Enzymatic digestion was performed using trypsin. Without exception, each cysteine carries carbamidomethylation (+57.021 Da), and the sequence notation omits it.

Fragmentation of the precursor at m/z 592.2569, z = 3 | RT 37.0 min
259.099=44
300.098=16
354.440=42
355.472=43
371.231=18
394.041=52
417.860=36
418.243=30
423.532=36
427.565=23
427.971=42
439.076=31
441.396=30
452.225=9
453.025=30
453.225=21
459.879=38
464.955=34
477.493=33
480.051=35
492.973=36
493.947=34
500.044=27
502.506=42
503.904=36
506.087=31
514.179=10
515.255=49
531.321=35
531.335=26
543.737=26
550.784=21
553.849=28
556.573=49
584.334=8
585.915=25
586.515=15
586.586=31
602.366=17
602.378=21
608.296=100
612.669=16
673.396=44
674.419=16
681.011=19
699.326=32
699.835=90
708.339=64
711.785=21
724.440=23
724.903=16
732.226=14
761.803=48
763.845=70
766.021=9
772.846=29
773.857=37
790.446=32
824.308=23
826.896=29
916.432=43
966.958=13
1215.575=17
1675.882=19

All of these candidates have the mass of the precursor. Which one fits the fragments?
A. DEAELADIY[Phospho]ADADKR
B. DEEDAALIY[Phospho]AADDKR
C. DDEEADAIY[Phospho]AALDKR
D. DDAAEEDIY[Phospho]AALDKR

C

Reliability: near certain, 99%
Peak assignments: 608.296 y10^2; 763.845 y13-H2O^2; 708.339 y12^2; 515.255 y8^2; 673.396 y6; 916.432 y7; 531.321 y4; 699.326 y12-H2O^2; 586.586 p-NH3^3; 418.243 y3; 772.846 y13^2; 550.784 y9^2; 1215.575 y10; 602.366 y5